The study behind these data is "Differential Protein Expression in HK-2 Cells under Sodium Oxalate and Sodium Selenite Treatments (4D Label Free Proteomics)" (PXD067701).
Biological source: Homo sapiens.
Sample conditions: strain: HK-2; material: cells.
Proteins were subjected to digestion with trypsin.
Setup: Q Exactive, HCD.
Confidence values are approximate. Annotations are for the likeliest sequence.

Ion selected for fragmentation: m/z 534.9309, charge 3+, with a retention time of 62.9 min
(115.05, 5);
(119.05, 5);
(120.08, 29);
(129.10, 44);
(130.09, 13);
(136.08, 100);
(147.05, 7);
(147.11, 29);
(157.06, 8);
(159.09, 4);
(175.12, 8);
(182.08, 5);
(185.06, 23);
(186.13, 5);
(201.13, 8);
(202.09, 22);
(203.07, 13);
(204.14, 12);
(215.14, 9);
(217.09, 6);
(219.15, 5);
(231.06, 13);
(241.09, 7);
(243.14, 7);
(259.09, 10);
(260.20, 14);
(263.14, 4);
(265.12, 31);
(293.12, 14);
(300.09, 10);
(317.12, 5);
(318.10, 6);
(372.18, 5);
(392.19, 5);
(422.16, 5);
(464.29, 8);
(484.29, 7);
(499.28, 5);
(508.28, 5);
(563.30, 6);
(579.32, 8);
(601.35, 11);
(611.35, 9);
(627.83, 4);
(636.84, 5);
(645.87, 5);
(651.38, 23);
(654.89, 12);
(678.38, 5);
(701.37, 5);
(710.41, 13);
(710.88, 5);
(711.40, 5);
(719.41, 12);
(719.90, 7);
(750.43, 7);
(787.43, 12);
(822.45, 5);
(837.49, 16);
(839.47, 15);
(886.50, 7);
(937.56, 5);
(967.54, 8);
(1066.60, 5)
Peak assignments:
y1 +K 147.11
y2 +G 204.14
y4 +FL 464.29
y5 +H 601.35
y6 +W 787.43
y7 +V 886.50
b2 +SN 202.09
y1-H2O 129.10
y1-NH3 130.09
y2-H2O 186.13
y8-NH3^2+ 499.28
y9-H2O^2+ 563.30
y10-H2O^2+ 627.83
b2-NH3 185.06
imm. F 120.08
imm. W 159.09
Best match: SNEEEQVWHFLGK
How sure: 99%
PTMs: none; Bonds covered: 7 of 12; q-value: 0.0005; Protein match: Inorganic pyrophosphatase 2, mitochondrial (PPA2, Q9H2U2); Protein positions: 322-334; Neutral mass: 1601.771 Da